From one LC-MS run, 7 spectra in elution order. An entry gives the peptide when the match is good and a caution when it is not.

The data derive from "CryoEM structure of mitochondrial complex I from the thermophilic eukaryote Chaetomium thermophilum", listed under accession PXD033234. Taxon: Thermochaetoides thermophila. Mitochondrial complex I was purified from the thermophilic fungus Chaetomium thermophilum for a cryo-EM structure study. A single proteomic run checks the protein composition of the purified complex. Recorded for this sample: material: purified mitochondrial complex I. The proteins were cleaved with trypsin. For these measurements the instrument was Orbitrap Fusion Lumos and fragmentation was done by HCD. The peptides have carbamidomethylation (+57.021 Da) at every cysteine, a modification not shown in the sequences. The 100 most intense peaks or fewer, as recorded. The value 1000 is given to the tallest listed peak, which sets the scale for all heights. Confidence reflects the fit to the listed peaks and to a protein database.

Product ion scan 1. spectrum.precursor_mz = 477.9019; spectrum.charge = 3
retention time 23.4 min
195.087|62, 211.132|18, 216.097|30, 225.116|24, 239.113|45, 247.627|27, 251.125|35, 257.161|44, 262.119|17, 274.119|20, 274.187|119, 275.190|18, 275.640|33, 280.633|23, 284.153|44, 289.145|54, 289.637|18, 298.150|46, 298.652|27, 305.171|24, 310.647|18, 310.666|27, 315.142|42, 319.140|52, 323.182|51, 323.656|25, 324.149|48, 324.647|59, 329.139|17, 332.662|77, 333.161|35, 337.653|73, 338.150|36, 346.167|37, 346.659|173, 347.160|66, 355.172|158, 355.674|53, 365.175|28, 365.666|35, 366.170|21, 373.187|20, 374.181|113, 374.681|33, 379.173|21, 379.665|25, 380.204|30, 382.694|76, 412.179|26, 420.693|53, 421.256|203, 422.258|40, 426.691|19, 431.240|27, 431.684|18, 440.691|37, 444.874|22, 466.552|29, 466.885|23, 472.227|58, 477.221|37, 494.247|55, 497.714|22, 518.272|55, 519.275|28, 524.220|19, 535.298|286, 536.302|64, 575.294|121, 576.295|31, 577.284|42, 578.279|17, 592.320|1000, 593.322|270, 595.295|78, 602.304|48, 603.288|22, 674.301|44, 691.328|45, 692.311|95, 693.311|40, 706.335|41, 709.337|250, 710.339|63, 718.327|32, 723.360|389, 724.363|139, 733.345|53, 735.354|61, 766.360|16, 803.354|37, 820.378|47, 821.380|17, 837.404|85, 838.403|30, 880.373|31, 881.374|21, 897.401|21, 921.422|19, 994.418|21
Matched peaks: 274.187 [y2 +VR], 421.256 [y3 +F], 211.132 [y3++], 535.298 [y4 +N], 592.320 [y5 +G], 723.360 [y6 +M], 837.404 [y7 +N], 323.182 [b3 +KGH], 380.204 [b4 +G], 494.247 [b5 +N], 247.627 [b5++], 595.295 [b6 +T], 298.150 [b6++], 709.337 [b7 +N], 355.172 [b7++], 420.693 [b8++ +M], 897.401 [b9 +G], 257.161 [y2-NH3], 518.272 [y4-NH3], 575.294 [y5-NH3], 706.335 [y6-NH3], 820.378 [y7-NH3], 921.422 [y8-NH3], 305.171 [b3-H2O], 239.113 [b5-NH3++], 577.284 [b6-H2O], 289.145 [b6-H2O++], 289.637 [b6-NH3++], 691.328 [b7-H2O], 692.311 [b7-NH3], 346.167 [b7-H2O++], 346.659 [b7-NH3++], 412.179 [b8-NH3++], 880.373 [b9-NH3], 440.691 [b9-NH3++], 994.418 [b10-NH3], 497.714 [b10-NH3++], 472.227 [precursor-NH3+++], 195.087 [int(GH)], 216.097 [int(NT)], 262.119 [int(NF)], 319.140 [int(GNF)], 275.190 [y2 M+1], 298.652 [b6++ M+1], 347.160 [b7-NH3++ M+1], 355.674 [b7++ M+1], 422.258 [y3 M+1], 519.275 [y4-NH3 M+1], 536.302 [y4 M+1], 576.295 [y5-NH3 M+1], 593.322 [y5 M+1], 693.311 [b7-NH3 M+1], 710.339 [b7 M+1], 724.363 [y6 M+1], 821.380 [y7-NH3 M+1], 838.403 [y7 M+1], 881.374 [b9-NH3 M+1]
First choice: KGHGNTNMGNFVR (near certain)
Error: +0.1 ppm; Share of listed intensity explained: 77%; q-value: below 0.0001; Taxon: Chaetomium thermophilum; Precursor neutral mass: 1430.684 Da

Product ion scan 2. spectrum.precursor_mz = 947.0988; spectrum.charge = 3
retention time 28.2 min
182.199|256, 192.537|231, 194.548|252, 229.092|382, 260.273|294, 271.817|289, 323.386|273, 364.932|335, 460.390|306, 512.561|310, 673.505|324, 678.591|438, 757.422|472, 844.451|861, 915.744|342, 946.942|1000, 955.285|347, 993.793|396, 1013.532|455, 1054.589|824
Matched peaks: 757.422 [y7], 844.451 [y8 +S], 1054.589 [y10 +PI], 229.092 [b3 +GGN]
First choice: GGNLSNNSNNDHSQSGSDPISPVSPTTR (toss-up)
Precursor neutral mass: 2838.275 Da

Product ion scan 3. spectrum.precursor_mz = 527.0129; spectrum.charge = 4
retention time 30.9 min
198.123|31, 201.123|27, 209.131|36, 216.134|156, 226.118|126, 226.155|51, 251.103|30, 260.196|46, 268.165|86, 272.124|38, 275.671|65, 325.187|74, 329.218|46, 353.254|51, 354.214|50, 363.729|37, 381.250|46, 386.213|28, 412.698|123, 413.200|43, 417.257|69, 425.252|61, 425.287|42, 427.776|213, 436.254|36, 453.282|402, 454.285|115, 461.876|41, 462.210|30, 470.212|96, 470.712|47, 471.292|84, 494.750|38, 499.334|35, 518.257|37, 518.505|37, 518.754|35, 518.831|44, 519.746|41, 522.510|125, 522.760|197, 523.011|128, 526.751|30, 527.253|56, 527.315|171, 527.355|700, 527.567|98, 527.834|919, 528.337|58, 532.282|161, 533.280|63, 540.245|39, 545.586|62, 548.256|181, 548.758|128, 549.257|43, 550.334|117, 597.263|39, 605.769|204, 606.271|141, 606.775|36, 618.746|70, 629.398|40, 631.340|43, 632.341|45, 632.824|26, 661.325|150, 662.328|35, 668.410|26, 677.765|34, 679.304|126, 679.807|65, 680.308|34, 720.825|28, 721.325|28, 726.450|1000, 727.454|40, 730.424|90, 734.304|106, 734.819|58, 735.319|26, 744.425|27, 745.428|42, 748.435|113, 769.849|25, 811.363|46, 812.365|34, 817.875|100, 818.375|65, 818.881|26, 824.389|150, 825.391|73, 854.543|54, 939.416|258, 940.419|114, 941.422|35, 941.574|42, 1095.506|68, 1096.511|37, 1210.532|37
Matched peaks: 417.257 [y3 +NKR], 209.131 [y3++], 532.282 [y4 +D], 661.325 [y5 +E], 824.389 [y6 +Y], 412.698 [y6++], 939.416 [y7 +D], 470.212 [y7++], 519.746 [y8++ +V], 1095.506 [y9 +G], 548.256 [y9++], 1210.532 [y10 +D], 605.769 [y10++], 679.304 [y11++ +F], 226.155 [b2 +KP], 354.214 [b3 +Q], 453.282 [b4 +V], 550.334 [b5 +P], 275.671 [b5++], 748.435 [b7 +PT], 720.825 [y12-H2O++], 817.875 [y14-H2O++], 436.254 [b4-NH3], 730.424 [b7-H2O], 425.287 [a4], 522.510 [precursor-H2O++++], 522.760 [precursor-NH3++++], 198.123 [int(PQ-CO)], 226.118 [int(PQ)], 272.124 [int(DGV)], 325.187 [int(PQV)], 413.200 [y6++ M+1], 454.285 [b4 M+1], 470.712 [y7++ M+1], 523.011 [precursor-NH3++++ M+1], 533.280 [y4 M+1], 548.758 [y9++ M+1], 549.257 [y9++ M+2], 606.271 [y10++ M+1], 606.775 [y10++ M+2], 662.328 [y5 M+1], 679.807 [y11++ M+1], 680.308 [y11++ M+2], 721.325 [y12-H2O++ M+1], 818.375 [y14-H2O++ M+1], 818.881 [y14-H2O++ M+2], 825.391 [y6 M+1], 940.419 [y7 M+1], 941.422 [y7 M+2], 1096.511 [y9 M+1]
First choice: KPQVPPTFDGVDYEDNKR (near certain)
Error: -0.0 ppm; Share of listed intensity explained: 47%; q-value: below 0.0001; Taxon: Chaetomium thermophilum; Precursor neutral mass: 2104.022 Da
Further peaks fit a co-eluting peptide: LSKPVELLR [z=2] - 201.123 [b2], 329.218 [b3], 629.398 [y5], 726.450 [y6], 854.543 [y7], 941.574 [y8]

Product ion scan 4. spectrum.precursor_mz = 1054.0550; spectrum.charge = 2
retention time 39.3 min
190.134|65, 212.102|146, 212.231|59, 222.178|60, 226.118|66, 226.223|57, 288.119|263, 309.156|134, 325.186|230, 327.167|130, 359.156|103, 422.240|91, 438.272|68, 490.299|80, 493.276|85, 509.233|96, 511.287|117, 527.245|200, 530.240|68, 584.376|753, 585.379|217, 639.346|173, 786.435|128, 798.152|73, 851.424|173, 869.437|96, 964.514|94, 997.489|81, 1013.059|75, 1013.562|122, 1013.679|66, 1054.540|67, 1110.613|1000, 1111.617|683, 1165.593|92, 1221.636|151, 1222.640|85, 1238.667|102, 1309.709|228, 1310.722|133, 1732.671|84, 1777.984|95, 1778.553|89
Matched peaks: 584.376 [y5], 786.435 [y7 +SD], 1013.562 [y10 +GGI], 1110.613 [y11 +P], 1238.667 [y12 +Q], 1309.709 [y13 +A], 288.119 [b3 +TAD], 359.156 [b4 +A], 527.245 [b6 +PA], 869.437 [b10], 997.489 [b11 +Q], 1221.636 [y12-NH3], 509.233 [b6-H2O], 851.424 [b10-H2O], 212.102 [int(PN)], 226.118 [int(QP)], 325.186 [int(PNL)], 327.167 [int(PAGT)], 438.272 [int(PNLI)], 511.287 [int(PAGTLA)], 585.379 [y5 M+1], 1111.617 [y11 M+1], 1222.640 [y12-NH3 M+1], 1310.722 [y13 M+1]
First choice: TADAPAGTLAQPGGISDPNLIK (very likely)
Error: -0.1 ppm; Share of listed intensity explained: 77%; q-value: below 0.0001; Taxon: Chaetomium thermophilum; Precursor neutral mass: 2106.095 Da

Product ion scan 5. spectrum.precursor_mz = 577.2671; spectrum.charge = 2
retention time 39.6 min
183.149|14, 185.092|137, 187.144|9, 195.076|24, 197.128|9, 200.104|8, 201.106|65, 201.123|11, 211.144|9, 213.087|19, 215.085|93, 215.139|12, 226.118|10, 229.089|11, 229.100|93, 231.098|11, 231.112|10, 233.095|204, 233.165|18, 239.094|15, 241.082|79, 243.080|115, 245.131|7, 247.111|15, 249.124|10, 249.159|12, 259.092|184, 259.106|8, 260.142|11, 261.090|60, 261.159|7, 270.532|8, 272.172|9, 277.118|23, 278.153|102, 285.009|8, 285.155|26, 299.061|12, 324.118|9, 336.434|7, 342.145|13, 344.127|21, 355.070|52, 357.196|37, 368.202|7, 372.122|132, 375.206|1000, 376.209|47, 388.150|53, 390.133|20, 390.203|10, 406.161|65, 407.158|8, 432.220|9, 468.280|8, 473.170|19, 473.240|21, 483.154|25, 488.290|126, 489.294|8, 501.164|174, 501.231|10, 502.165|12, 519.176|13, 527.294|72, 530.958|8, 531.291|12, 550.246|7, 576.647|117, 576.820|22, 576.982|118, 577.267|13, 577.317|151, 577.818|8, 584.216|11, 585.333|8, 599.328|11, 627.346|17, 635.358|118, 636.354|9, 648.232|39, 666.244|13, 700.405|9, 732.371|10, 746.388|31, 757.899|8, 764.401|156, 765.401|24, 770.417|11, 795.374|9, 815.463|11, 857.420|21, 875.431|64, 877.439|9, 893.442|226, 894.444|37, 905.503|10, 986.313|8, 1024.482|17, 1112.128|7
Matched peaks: 278.153 [y2 +MK], 375.206 [y3 +P], 488.290 [y4 +I], 635.358 [y5 +F], 764.401 [y6 +E], 893.442 [y7 +E], 1024.482 [y8 +M], 261.090 [b2 +EM], 390.133 [b3 +E], 519.176 [b4 +E], 666.244 [b5 +F], 260.142 [y2-H2O], 357.196 [y3-H2O], 746.388 [y6-H2O], 875.431 [y7-H2O], 243.080 [b2-H2O], 372.122 [b3-H2O], 501.164 [b4-H2O], 648.232 [b5-H2O], 233.095 [a2], 577.267 [precursor++], 183.149 [int(IP-CO)], 201.106 [int(PM-CO)], 211.144 [int(IP)], 229.100 [int(PM)], 231.098 [int(EE-CO)], 233.165 [int(FI-CO)], 241.082 [int(EE-H2O)], 249.124 [int(EF-CO)], 259.092 [int(EE)], 259.106 [int(EF-H2O)], 261.159 [int(FI)], 277.118 [int(EF)], 388.150 [int(EEF-H2O)], 390.203 [int(EFI)], 406.161 [int(EEF)], 376.209 [y3 M+1], 489.294 [y4 M+1], 502.165 [b4-H2O M+1], 765.401 [y6 M+1], 894.444 [y7 M+1]
First choice: EMEEFIPMK (near certain)
Error: +0.1 ppm; Share of listed intensity explained: 72%; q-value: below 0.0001; Taxon: Chaetomium thermophilum; Precursor neutral mass: 1152.520 Da

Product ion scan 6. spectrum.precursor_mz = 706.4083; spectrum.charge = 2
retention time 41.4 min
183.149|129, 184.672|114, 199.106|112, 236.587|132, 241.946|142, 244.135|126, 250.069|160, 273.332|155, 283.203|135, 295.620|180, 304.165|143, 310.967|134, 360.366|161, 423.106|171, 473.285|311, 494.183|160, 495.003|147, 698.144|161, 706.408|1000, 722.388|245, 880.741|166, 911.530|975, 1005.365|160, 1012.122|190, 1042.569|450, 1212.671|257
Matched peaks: 473.285 [y4], 911.530 [y8], 1042.569 [y9 +M], 1212.671 [y11 +AV], 706.408 [precursor++]
First choice: KAAVMPLLDLGQR (very likely)
Error: +0.2 ppm; Share of listed intensity explained: 48%; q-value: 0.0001; Taxon: Chaetomium thermophilum; Precursor neutral mass: 1410.802 Da

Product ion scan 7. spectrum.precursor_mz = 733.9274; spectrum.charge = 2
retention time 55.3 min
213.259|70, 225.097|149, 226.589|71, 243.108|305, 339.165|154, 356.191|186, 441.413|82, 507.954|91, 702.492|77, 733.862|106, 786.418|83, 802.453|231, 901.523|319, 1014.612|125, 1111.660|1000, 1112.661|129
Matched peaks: 802.453 [y6], 901.523 [y7 +V], 1014.612 [y8 +I], 1111.660 [y9 +P], 243.108 [b2 +QN], 356.191 [b3 +L], 225.097 [b2-H2O], 339.165 [b3-NH3], 1112.661 [y9 M+1]
First choice: QNLPIVTWLLNR (very likely)
Error: -0.2 ppm; Share of listed intensity explained: 82%; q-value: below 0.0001; Taxon: Chaetomium thermophilum; Precursor neutral mass: 1465.840 Da